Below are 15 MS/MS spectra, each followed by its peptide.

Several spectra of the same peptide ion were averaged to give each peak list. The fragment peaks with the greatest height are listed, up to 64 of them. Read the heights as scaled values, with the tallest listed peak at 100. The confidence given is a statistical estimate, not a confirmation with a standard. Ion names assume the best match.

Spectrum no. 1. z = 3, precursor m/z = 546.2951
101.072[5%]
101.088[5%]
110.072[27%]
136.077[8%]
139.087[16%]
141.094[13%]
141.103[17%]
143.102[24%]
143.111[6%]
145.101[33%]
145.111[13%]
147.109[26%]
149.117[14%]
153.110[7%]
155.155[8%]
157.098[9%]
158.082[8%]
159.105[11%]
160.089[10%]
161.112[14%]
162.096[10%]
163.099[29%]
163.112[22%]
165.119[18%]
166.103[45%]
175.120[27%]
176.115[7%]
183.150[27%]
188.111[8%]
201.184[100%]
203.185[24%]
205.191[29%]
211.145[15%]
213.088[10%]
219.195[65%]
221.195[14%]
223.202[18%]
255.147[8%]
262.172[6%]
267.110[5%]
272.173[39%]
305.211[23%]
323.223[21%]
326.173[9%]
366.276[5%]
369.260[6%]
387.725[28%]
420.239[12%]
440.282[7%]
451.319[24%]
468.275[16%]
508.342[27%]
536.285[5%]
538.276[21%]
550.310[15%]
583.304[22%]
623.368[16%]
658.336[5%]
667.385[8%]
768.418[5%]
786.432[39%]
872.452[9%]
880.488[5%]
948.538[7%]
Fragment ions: [(175.120, "y1"), (272.173, "y2"), (538.276, "y4"), (387.725, "b4 2+"), (550.310, "b7 2+"), (255.147, "y2-NH3"), (110.072, "immonium H"), (305.211, "tag ion")]
Sequence: [iTRAQ8plex]-TRPDLPN[Deamidated]HEPR
Assignment confidence: 90%
Close rivals: none close
Explained intensity: 17%

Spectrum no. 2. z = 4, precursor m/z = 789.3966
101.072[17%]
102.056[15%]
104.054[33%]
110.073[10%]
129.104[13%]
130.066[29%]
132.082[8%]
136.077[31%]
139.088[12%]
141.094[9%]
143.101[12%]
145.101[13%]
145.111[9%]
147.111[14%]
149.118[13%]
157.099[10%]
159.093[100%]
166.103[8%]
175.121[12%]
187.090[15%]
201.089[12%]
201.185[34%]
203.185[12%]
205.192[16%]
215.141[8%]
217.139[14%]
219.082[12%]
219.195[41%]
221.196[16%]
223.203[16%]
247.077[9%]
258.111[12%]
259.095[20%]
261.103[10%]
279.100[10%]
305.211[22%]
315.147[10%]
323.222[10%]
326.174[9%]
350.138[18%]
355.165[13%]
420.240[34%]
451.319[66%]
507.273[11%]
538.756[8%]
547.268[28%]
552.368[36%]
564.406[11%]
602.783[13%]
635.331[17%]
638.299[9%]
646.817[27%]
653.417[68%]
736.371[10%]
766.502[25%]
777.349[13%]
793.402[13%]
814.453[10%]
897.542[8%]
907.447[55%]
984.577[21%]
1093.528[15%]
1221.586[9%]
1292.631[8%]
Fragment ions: [(451.319, "y1"), (552.368, "y2"), (653.417, "y3"), (766.502, "y4"), (897.542, "y5"), (984.577, "y6"), (420.240, "b1"), (507.273, "b2"), (635.331, "b3"), (793.402, "b5"), (907.447, "b6"), (1093.528, "b7"), (1221.586, "b8"), (1292.631, "b9"), (129.104, "int. GV-CO"), (157.099, "int. GV"), (201.089, "int. AE"), (215.141, "int. IT"), (219.082, "int. SM"), (247.077, "int. DM"), (258.111, "int. AEG"), (279.100, "int. YD"), (315.147, "int. WQ"), (350.138, "int. AYD"), (101.072, "immonium Q"), (102.056, "immonium E"), (104.054, "immonium M"), (136.077, "immonium Y"), (159.093, "immonium W"), (305.211, "tag ion")]
Sequence: [iTRAQ8plex]-N[Deamidated]SQTGNWQAYDMIAEGVSMITTK[iTRAQ8plex]
Assignment confidence: 99%
Close rivals: none close
Explained intensity: 59%

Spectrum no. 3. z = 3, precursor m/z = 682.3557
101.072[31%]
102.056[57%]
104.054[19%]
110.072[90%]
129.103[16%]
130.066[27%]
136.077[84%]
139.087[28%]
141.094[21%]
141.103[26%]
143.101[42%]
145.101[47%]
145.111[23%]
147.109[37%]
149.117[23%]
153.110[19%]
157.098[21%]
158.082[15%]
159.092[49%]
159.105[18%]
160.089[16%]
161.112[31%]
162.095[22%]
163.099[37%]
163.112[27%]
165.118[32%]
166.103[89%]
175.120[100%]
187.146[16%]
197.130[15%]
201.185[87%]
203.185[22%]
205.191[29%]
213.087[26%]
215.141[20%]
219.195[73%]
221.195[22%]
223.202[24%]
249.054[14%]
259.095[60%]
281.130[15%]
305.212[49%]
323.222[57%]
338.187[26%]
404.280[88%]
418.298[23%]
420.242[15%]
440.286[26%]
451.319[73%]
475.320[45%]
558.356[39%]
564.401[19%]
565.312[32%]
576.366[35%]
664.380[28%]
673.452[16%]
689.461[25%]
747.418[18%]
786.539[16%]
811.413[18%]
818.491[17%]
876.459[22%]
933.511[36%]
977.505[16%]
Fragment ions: [(175.120, "y1"), (338.187, "y2"), (565.312, "y4"), (664.380, "y5"), (811.413, "y6"), (404.280, "b1"), (475.320, "b2"), (576.366, "b3"), (689.461, "b4"), (818.491, "b5"), (933.511, "b6"), (747.418, "y6-CH4SO"), (876.459, "y7-CH4SO"), (977.505, "y8-CH4SO"), (558.356, "b3-H2O"), (102.056, "immonium E"), (104.054, "immonium M"), (136.077, "immonium Y"), (305.212, "tag ion")]
Sequence: [iTRAQ8plex]-VATLEDATEM[Oxidation]VNLYR
Assignment confidence: 99%
Close rivals: none close
Explained intensity: 34%

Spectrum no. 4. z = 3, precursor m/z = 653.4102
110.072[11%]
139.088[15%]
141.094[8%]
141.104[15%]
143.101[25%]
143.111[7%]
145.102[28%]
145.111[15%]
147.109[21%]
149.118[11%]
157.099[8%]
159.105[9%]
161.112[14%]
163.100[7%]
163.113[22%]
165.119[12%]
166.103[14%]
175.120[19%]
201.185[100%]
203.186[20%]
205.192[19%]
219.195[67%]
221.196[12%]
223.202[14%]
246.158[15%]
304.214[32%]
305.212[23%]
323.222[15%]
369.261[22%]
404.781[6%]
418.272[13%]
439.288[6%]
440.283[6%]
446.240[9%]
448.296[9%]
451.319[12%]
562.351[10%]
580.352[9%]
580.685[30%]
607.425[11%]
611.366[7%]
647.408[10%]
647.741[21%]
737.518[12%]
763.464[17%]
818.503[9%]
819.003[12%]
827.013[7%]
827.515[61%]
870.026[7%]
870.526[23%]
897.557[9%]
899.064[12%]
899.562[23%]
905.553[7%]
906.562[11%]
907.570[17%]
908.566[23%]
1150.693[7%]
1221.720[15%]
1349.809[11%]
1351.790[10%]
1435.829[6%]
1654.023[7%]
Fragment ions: [(451.319, "y1"), (607.425, "y2"), (304.214, "y2 2+"), (418.272, "y4 2+"), (1150.693, "y7"), (1221.720, "y8"), (611.366, "y8 2+"), (737.518, "b1"), (369.261, "b1 2+"), (404.781, "b2 2+"), (448.296, "b3 2+"), (562.351, "b5 2+"), (1351.790, "b7"), (818.503, "y4-NH3"), (439.288, "b3-H2O 2+"), (647.408, "precursor-H2O 3+"), (647.741, "precursor-NH3 3+"), (305.212, "tag ion")]
Sequence: [iTRAQ8plex]-K[iTRAQ8plex]ASVEIDRK[iTRAQ8plex]
Assignment confidence: 99%
Close rivals: none close
Explained intensity: 22%

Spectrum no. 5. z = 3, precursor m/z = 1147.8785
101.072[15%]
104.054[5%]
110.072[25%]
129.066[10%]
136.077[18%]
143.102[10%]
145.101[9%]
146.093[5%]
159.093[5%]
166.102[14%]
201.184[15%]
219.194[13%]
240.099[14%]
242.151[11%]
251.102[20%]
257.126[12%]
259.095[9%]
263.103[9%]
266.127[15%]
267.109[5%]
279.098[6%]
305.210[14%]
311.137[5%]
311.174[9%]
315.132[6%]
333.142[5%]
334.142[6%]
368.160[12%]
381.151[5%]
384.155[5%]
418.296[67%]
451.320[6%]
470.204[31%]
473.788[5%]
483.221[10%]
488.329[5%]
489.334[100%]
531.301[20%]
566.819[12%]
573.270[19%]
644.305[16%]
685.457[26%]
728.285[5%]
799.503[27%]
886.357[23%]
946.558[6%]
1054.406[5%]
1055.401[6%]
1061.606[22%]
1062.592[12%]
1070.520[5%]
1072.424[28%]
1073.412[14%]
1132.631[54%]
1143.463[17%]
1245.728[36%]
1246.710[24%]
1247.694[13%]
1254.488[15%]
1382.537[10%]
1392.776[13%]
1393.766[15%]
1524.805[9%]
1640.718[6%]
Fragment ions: [(333.142, "y3"), (470.204, "y4"), (728.285, "y6"), (886.357, "y8"), (1072.424, "y10"), (1143.463, "y11"), (1640.718, "y15"), (418.296, "b1"), (489.334, "b2"), (685.457, "b4"), (799.503, "b5"), (946.558, "b6"), (1061.606, "b7"), (1132.631, "b8"), (1245.728, "b9"), (1392.776, "b10"), (315.132, "y3-H2O"), (1054.406, "y10-H2O"), (1055.401, "y10-NH3"), (1254.488, "y12-NH3"), (1382.537, "y13-NH3"), (129.066, "int. AG"), (242.151, "int. LQ"), (251.102, "int. N[Deamidated]Y-CO"), (257.126, "int. QQ"), (259.095, "int. EE"), (263.103, "int. FD"), (266.127, "int. HQ"), (267.109, "int. EH"), (279.098, "int. N[Deamidated]Y"), (311.174, "int. PVN"), (334.142, "int. FDA"), (381.151, "int. HQD"), (573.270, "int. PVNFD"), (644.305, "int. PVNFDA"), (101.072, "immonium Q"), (104.054, "immonium M"), (110.072, "immonium H"), (136.077, "immonium Y"), (305.210, "tag ion"), (1062.592, "b7 13C"), (1073.412, "y10 13C"), (1393.766, "b10 13C")]
Sequence: [iTRAQ8plex]-LAPVNFDALFMN[Deamidated]YLQQQAGEGTEEHQDA
Assignment confidence: 99%
Close rivals: none close
Explained intensity: 78%

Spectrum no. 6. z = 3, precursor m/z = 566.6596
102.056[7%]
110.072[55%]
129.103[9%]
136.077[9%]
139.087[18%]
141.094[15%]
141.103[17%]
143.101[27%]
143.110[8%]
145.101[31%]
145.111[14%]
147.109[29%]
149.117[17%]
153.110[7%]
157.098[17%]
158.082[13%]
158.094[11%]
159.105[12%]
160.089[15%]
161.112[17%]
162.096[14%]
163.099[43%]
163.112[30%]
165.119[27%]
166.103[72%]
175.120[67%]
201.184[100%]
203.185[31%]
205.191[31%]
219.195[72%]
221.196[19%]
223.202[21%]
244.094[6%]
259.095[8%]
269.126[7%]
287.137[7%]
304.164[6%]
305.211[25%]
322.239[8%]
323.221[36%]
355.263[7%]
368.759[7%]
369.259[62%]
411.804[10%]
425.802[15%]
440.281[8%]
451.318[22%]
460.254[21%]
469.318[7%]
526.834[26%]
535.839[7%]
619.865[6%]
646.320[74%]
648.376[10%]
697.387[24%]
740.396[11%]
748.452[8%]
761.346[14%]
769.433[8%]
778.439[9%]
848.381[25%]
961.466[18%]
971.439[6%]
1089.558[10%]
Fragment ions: [(175.120, "y1"), (304.164, "y2"), (460.254, "y4"), (646.320, "y6"), (761.346, "y7"), (848.381, "y8"), (961.466, "y9"), (369.259, "b1 2+"), (425.802, "b2 2+"), (469.318, "b3 2+"), (526.834, "b4 2+"), (619.865, "b6 2+"), (648.376, "b7 2+"), (158.094, "y1-NH3"), (287.137, "y2-NH3"), (244.094, "int. GEG"), (102.056, "immonium E"), (305.211, "tag ion")]
Sequence: [iTRAQ8plex]-K[iTRAQ8plex]ISN[Deamidated]GEGVER
Assignment confidence: 99%
Close rivals: none close
Explained intensity: 29%

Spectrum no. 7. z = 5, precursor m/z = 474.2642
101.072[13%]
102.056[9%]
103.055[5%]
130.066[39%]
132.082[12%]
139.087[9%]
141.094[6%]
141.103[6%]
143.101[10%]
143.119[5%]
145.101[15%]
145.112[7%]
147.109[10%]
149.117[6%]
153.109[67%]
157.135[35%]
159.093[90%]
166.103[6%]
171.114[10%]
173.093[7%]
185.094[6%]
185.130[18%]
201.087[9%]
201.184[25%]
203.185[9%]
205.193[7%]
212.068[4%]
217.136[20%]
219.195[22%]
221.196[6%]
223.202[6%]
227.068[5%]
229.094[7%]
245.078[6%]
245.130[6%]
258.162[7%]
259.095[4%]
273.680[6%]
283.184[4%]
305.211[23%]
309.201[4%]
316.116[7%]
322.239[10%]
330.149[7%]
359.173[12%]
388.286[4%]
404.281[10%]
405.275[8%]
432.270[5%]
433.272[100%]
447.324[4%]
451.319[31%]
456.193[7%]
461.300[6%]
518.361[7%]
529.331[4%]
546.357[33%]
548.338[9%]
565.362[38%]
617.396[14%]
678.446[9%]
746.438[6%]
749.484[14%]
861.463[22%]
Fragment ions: [(451.319, "y1"), (565.362, "y2"), (283.184, "y2 2+"), (678.446, "y3"), (749.484, "y4"), (433.272, "b1"), (546.357, "b2"), (617.396, "b3"), (746.438, "b4"), (861.463, "b5"), (548.338, "y2-NH3"), (529.331, "b2-NH3"), (405.275, "a1"), (518.361, "a2"), (143.119, "int. VA-CO"), (157.135, "int. LA-CO"), (171.114, "int. VA"), (173.093, "int. AE-CO"), (185.130, "int. LA"), (201.087, "int. AE"), (217.136, "int. PF-CO"), (227.068, "int. ED-H2O"), (229.094, "int. NN"), (245.078, "int. ED"), (245.130, "int. PF"), (316.116, "int. AED"), (359.173, "int. PFN"), (101.072, "immonium Q"), (102.056, "immonium E"), (159.093, "immonium W"), (305.211, "tag ion")]
Sequence: [iTRAQ8plex]-QLAEDPFNNWVALNK[iTRAQ8plex]
Assignment confidence: 99%
Close rivals: none close
Explained intensity: 62%

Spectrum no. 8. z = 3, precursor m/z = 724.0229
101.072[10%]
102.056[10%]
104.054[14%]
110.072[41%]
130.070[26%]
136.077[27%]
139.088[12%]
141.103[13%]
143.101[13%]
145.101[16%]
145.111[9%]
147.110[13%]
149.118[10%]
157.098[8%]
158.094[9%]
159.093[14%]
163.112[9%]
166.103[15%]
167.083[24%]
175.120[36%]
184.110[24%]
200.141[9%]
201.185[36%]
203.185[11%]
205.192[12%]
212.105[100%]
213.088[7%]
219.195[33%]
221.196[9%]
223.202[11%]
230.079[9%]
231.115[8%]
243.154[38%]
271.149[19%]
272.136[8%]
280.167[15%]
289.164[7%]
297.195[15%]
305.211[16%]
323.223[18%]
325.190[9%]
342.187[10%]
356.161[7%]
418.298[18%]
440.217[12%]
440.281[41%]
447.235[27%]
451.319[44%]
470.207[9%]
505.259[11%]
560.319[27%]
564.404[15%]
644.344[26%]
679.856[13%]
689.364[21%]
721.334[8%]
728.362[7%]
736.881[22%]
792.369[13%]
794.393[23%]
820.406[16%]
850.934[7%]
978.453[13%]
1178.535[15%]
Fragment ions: [(175.120, "y1"), (289.164, "y2"), (447.235, "y4"), (560.319, "y5"), (689.364, "y6"), (820.406, "y7"), (158.094, "y1-NH3"), (271.149, "y2-H2O"), (272.136, "y2-NH3"), (102.056, "immonium E"), (104.054, "immonium M"), (136.077, "immonium Y"), (305.211, "tag ion")]
Sequence: [iTRAQ8plex]-Q[Gln->pyro-Glu]FPNIDNAYMELGTNR
Assignment confidence: 90%
Close rivals: none close
Explained intensity: 21%

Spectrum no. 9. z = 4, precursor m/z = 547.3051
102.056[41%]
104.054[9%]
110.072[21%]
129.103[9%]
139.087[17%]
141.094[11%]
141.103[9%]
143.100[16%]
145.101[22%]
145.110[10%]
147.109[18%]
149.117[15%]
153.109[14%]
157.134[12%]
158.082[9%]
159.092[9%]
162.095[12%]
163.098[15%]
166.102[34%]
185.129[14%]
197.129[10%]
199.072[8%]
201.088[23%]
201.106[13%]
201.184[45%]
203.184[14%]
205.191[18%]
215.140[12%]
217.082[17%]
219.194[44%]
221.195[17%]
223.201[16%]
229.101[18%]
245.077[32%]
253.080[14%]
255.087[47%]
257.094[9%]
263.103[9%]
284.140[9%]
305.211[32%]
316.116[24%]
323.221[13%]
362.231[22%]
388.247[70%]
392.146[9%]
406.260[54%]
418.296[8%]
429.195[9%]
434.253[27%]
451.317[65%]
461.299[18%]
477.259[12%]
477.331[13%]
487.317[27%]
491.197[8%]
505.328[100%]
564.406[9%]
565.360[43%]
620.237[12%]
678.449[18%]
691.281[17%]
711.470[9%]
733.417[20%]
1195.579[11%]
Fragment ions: [(451.317, "y1"), (565.360, "y2"), (678.449, "y3"), (406.260, "b1"), (505.328, "b2"), (733.417, "b4"), (1195.579, "b8"), (487.317, "b2-H2O"), (477.331, "a2"), (316.116, "int. N[Deamidated]EA"), (392.146, "int. FN[Deamidated]E"), (429.195, "int. N[Deamidated]EAL"), (491.197, "int. PMFN[Deamidated]"), (620.237, "int. PMFN[Deamidated]E"), (691.281, "int. PMFN[Deamidated]EA"), (102.056, "immonium E"), (104.054, "immonium M"), (305.211, "tag ion")]
Sequence: [iTRAQ8plex]-TVPMFN[Deamidated]EALAELNK[iTRAQ8plex]
Assignment confidence: 99%
Close rivals: none close
Explained intensity: 38%

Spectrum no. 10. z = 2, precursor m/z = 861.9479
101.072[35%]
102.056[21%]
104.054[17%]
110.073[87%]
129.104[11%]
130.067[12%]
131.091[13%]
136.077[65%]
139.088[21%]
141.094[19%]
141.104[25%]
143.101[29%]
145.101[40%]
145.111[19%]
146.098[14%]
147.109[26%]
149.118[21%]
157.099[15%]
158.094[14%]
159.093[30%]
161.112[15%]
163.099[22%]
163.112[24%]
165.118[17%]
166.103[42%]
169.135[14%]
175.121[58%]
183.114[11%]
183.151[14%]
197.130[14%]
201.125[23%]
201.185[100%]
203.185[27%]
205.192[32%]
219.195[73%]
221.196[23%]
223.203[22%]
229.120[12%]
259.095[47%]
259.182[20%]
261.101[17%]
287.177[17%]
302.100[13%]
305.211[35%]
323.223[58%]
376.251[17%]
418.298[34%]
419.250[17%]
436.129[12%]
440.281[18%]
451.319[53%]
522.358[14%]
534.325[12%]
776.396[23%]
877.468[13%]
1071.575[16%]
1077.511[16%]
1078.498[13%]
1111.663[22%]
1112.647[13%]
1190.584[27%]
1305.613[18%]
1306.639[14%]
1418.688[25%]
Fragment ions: [(175.121, "y1"), (419.250, "y3"), (776.396, "y6"), (1077.511, "y9"), (1190.584, "y10"), (1305.613, "y11"), (418.298, "b1"), (158.094, "y1-NH3"), (1418.688, "b10-NH3"), (102.056, "immonium E"), (104.054, "immonium M"), (305.211, "tag ion"), (1078.498, "y9 13C")]
Sequence: [iTRAQ8plex]-LN[Deamidated]IGEDVEEMLR
Assignment confidence: 99%
Close rivals: none close
Explained intensity: 19%

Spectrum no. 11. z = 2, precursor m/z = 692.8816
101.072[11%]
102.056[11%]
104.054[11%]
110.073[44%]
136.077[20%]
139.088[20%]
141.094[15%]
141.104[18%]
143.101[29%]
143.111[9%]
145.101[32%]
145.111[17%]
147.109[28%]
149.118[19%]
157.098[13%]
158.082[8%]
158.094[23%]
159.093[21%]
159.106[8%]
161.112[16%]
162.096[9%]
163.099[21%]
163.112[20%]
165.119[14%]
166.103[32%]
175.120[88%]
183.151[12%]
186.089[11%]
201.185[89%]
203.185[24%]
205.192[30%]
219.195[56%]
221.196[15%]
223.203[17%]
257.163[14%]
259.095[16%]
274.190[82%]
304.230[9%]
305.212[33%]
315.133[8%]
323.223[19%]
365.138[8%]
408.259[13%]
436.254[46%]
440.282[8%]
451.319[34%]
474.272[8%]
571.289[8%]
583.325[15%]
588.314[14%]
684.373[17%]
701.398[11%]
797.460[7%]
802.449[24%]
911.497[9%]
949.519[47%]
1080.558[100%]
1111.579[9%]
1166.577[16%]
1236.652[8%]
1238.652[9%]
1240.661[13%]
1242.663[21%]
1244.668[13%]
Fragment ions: [(175.120, "y1"), (274.190, "y2"), (474.272, "y4"), (588.314, "y5"), (701.398, "y6"), (802.449, "y7"), (949.519, "y8"), (436.254, "b1"), (583.325, "b2"), (684.373, "b3"), (797.460, "b4"), (911.497, "b5"), (1111.579, "b7"), (158.094, "y1-NH3"), (257.163, "y2-NH3"), (571.289, "y5-NH3"), (408.259, "a1"), (315.133, "int. NAE"), (102.056, "immonium E"), (104.054, "immonium M"), (305.212, "tag ion")]
Sequence: [iTRAQ8plex]-MFTINAEVR
Assignment confidence: 99%
Close rivals: none close
Explained intensity: 34%

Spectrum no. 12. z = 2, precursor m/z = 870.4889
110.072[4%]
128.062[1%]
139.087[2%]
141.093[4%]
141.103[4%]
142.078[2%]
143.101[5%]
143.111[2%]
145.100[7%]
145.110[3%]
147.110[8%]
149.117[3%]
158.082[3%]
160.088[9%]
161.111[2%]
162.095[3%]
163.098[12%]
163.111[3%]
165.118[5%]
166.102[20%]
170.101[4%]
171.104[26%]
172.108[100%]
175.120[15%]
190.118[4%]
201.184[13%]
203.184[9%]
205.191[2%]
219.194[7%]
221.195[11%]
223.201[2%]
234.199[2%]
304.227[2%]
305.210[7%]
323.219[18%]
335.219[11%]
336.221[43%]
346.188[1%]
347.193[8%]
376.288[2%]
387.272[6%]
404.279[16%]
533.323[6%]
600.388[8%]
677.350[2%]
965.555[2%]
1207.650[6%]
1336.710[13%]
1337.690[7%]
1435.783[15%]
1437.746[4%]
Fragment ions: [(175.120, "y1"), (387.272, "y3"), (600.388, "y5"), (965.555, "y8"), (1207.650, "y11"), (1336.710, "y12"), (404.279, "b1"), (533.323, "b2"), (677.350, "b10 2+"), (1435.783, "b11-NH3"), (376.288, "a1"), (110.072, "immonium H"), (305.210, "tag ion")]
Sequence: [iTRAQ8plex]-VEGGQHLN[Deamidated]VNVLR
Assignment confidence: 90%
Close rivals: [iTRAQ8plex]-VEGGQHLNVN[Deamidated]VLR - 5%
The site of the modification is ambiguous.
Explained intensity: 21%

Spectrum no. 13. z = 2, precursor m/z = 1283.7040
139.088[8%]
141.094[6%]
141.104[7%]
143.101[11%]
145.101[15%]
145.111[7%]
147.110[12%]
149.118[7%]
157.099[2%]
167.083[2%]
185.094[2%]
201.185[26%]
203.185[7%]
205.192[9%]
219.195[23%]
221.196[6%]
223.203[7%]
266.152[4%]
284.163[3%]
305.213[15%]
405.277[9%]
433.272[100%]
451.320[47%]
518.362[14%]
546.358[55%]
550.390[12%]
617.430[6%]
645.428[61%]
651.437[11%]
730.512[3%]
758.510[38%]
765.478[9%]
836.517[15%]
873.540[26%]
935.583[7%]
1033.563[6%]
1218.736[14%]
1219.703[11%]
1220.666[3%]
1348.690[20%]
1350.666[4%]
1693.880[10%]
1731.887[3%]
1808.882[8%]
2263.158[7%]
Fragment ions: [(451.320, "y1"), (550.390, "y2"), (651.437, "y3"), (765.478, "y4"), (836.517, "y5"), (935.583, "y6"), (1218.736, "y9"), (1693.880, "y13"), (1808.882, "y14"), (433.272, "b1"), (546.358, "b2"), (645.428, "b3"), (758.510, "b4"), (873.540, "b5"), (1033.563, "b6"), (1348.690, "b9"), (405.277, "a1"), (518.362, "a2"), (617.430, "a3"), (730.512, "a4"), (157.099, "int. PS-CO"), (167.083, "int. PS-H2O"), (185.094, "int. PS"), (266.152, "int. PSV-H2O"), (284.163, "int. PSV"), (305.213, "tag ion")]
Sequence: [iTRAQ8plex]-QIVLN[Deamidated]C[Carbamidomethyl]GEEPSVVANTVK[iTRAQ8plex]
Assignment confidence: 99%
Close rivals: none close
Explained intensity: 74%

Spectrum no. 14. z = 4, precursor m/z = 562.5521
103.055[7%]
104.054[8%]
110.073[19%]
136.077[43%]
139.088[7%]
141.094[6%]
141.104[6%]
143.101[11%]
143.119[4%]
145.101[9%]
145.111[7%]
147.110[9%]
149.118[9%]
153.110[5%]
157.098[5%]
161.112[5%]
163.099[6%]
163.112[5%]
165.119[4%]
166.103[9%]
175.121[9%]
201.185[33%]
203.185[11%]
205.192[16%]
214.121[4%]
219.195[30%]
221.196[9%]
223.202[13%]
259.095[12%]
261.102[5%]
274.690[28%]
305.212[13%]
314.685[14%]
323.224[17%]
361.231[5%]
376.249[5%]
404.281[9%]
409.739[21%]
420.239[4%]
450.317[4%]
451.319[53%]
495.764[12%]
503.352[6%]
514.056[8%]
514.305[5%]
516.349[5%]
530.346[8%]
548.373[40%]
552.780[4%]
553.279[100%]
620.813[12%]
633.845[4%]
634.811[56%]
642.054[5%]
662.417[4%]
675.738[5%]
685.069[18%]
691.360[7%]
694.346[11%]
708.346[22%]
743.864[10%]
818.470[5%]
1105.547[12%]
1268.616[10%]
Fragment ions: [(451.319, "y1"), (548.373, "y2"), (274.690, "y2 2+"), (662.417, "y3"), (818.470, "b4"), (409.739, "b4 2+"), (495.764, "b6 2+"), (1105.547, "b7"), (553.279, "b7 2+"), (1268.616, "b8"), (634.811, "b8 2+"), (708.346, "b9 2+"), (743.864, "b10 2+"), (214.121, "int. VN"), (136.077, "immonium Y"), (305.212, "tag ion")]
Sequence: [iTRAQ8plex]-RLEN[Deamidated]GDDYFAVNPK[iTRAQ8plex]
Assignment confidence: 99%
Close rivals: none close
Explained intensity: 50%

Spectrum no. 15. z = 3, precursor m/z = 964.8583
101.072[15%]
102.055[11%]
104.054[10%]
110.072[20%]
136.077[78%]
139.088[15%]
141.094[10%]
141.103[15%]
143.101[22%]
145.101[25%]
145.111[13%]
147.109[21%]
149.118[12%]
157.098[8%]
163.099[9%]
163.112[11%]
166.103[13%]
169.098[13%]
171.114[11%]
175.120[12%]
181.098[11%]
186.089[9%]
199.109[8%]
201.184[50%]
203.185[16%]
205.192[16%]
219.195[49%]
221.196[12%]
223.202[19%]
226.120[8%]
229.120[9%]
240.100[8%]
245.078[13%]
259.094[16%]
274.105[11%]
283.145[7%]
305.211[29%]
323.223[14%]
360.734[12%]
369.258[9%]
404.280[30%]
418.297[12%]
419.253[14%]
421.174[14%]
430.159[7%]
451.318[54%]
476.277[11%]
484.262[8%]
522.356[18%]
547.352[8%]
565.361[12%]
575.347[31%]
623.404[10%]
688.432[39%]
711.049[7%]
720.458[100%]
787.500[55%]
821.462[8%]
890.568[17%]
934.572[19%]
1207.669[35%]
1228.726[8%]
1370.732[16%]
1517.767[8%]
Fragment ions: [(451.318, "y1"), (522.356, "y2"), (623.404, "y3"), (720.458, "y4"), (360.734, "y4 2+"), (890.568, "y6"), (419.253, "b1"), (476.277, "b2"), (575.347, "b3"), (688.432, "b4"), (787.500, "b5"), (934.572, "b6"), (1207.669, "b9"), (1370.732, "b10"), (547.352, "a3"), (157.098, "int. GV"), (171.114, "int. GL"), (181.098, "int. PT-H2O"), (186.089, "int. QG"), (199.109, "int. PT"), (229.120, "int. LD"), (245.078, "int. DE"), (274.105, "int. TGD"), (421.174, "int. FTGD"), (430.159, "int. DEQG"), (101.072, "immonium Q"), (102.055, "immonium E"), (136.077, "immonium Y"), (305.211, "tag ion")]
Sequence: [iTRAQ8plex]-NGVLVFTGDYFLDEQGLPTAK[iTRAQ8plex]
Assignment confidence: 99%
Close rivals: none close
Explained intensity: 56%

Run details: The material is from Escherichia coli. The peptide ions were fragmented by HCD.